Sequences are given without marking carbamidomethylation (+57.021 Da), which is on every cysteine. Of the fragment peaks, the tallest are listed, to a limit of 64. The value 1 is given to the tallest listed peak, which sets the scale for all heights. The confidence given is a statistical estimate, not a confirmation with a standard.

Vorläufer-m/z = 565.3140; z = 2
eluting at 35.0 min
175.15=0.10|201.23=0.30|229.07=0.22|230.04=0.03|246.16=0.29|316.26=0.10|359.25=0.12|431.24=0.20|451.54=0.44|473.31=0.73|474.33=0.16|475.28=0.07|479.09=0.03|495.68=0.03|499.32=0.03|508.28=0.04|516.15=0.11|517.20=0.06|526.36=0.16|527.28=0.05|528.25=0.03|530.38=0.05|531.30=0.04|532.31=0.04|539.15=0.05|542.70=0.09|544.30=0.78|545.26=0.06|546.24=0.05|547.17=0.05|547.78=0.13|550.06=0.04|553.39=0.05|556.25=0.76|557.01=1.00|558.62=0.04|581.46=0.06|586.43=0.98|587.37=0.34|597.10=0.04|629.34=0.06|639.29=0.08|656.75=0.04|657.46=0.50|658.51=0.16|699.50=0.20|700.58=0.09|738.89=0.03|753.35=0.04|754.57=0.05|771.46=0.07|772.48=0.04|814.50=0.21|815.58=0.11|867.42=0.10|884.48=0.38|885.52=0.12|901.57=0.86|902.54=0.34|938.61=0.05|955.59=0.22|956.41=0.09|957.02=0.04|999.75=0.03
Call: DLSDILNIAR - 0.99
Mods: none | Chemical formula: C48H84N14O17 | Monoisotopic mass: 1128.6139 Da | Share of listed intensity explained: 80% | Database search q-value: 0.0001 | Order taken from the database: D1-L2
Peak identities:
- y1, 175.15
- y2, 246.16
- y3, 359.25
- y4, 473.31
- y5, 586.43
- y6, 699.50
- y7, 814.50
- y8, 901.57
- y8++, 451.54
- b2, 229.07
- b3, 316.26
- b4, 431.24
- b5, 544.30
- b6, 657.46
- b7, 771.46
- b8, 884.48
- b9, 955.59
- b5-H2O, 526.36
- b6-H2O, 639.29
- b7-H2O, 753.35
- b8-NH3, 867.42
- b9-NH3, 938.61
- a2, 201.23
- a6, 629.34
- precursor-H2O++, 556.25
- y4 M+1, 474.33
- b5-H2O M+1, 527.28
- b5 M+1, 545.26
- y5 M+1, 587.37
- b6 M+1, 658.51
- y6 M+1, 700.58
- b7 M+1, 772.48
- y7 M+1, 815.58
- b8 M+1, 885.52
- y8 M+1, 902.54
- b9 M+1, 956.41

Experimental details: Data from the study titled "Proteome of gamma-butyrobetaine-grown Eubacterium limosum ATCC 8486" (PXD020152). Organism(s): Eubacterium limosum. Experimental condition: strain: ATCC 8486; genome: CP019962.1; material: cells; treatment: gamma-butyrobetaine as growth substrate; dose: 50 mM; medium: defined anaerobic low salt medium. For digestion, trypsin was used. MS/MS acquired on Orbitrap Fusion. Expect fragment mass errors of up to 0.5 m/z.